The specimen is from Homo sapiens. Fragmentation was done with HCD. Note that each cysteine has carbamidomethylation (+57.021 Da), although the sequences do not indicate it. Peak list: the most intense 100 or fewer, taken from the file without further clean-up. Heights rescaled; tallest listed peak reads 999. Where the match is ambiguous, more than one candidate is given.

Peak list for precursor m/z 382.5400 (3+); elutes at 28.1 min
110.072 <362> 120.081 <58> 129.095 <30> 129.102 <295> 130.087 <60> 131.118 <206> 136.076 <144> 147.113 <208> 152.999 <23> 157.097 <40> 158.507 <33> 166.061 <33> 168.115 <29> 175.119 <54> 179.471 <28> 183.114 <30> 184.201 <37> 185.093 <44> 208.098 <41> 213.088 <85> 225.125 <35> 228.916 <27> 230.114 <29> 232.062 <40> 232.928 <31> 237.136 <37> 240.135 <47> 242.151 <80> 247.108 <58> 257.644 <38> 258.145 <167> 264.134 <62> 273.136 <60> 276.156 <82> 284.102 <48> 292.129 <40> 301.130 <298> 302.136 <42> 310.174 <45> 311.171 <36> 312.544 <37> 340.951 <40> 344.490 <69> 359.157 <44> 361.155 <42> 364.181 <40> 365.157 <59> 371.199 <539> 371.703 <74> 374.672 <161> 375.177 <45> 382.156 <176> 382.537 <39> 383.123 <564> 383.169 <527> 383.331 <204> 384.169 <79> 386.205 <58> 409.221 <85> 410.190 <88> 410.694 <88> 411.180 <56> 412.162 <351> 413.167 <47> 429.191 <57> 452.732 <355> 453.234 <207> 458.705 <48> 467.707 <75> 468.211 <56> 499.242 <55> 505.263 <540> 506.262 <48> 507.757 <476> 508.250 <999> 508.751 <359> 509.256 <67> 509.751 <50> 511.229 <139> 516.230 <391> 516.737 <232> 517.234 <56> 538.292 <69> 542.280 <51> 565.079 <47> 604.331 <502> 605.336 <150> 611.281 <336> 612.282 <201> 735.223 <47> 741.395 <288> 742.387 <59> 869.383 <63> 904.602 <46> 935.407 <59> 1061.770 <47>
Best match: LQYHVTQEK [90%]
Modified residues: none
Monoisotopic mass: 1144.5877 Da
Intensity explained: 54%
From protein: Methionine-R-sulfoxide reductase B3 (MSRB3, Q8IXL7)
Explained peaks:
y1 147.113
y2 276.156
y4 505.263
y5 604.331
y6 741.395
y6++ 371.199
y7++ 452.732
b2 242.151
b4 542.280
b6 742.387
y1-H2O 129.102
y1-NH3 130.087
y2-H2O 258.145
y3-H2O 386.205
y8-H2O++ 507.757
y8-NH3++ 508.250
b2-NH3 225.125
prec+++ 382.537
int(TQ) 230.114
int(HV) 237.136
int(QY-CO) 264.134
int(YH-CO) 273.136
int(QY) 292.129
int(YH) 301.130
int(TQE) 359.157
int(QYH) 429.191
imm. H 110.072
imm. Y 136.076
int(YH) isotope 302.136
y6++ isotope 371.703
y7++ isotope 453.234
y8-NH3++ isotope 508.751
y8-NH3++ 2nd isotope 509.256
y5 isotope 605.336